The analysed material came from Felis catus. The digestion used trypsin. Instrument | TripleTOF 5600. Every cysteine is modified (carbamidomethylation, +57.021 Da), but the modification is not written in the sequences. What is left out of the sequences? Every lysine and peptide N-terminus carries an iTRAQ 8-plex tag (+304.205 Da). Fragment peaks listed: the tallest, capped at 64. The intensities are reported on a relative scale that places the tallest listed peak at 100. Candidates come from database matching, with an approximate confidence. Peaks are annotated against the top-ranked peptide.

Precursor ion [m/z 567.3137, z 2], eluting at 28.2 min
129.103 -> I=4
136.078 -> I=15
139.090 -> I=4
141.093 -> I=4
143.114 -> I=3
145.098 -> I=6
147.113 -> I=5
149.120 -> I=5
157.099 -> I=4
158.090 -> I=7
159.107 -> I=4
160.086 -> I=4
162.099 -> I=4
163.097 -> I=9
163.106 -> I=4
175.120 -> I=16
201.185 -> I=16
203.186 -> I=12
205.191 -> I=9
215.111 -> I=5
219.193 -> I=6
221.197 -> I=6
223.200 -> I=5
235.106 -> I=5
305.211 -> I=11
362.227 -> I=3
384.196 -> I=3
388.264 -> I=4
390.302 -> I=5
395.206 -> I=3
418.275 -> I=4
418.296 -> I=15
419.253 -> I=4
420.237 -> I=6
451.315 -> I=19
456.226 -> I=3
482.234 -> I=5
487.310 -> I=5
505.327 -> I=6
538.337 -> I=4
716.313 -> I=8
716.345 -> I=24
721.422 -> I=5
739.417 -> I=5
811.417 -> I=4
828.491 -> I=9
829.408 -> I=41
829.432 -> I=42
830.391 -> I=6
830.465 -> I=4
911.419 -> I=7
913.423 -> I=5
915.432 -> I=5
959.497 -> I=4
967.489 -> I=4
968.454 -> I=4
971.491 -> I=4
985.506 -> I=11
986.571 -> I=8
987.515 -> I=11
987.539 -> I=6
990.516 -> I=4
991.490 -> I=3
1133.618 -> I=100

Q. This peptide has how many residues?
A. 7 amino acid residues.

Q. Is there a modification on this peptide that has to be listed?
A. Modifications to report: none.

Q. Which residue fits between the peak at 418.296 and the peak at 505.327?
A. Measured gap 87.031 versus residue mass 87.032: a match to serine (S).

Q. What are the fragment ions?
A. 175.12 [y1+ +R], 395.21 [y3+ +YG], 482.23 [y4+ +S], 716.35 [y6+ +SF], 418.30 [b1+ +L], 505.33 [b2+ +S], 739.42 [b4+ +FS], 959.50 [b6+ +YG], 158.09 [y1-NH3+], 215.11 [y2-NH3+], 487.31 [b2-H2O+], 721.42 [b4-H2O+], 390.30 [a1+], 1133.62 [p+], 136.08 [imm(Y)], 305.21 [cleaved tag]

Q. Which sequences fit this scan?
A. LSFSYGR
P(correct): 0.95
Competing matches: -

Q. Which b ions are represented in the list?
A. b1, b2, b4 and b6.

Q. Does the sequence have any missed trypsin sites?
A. None present.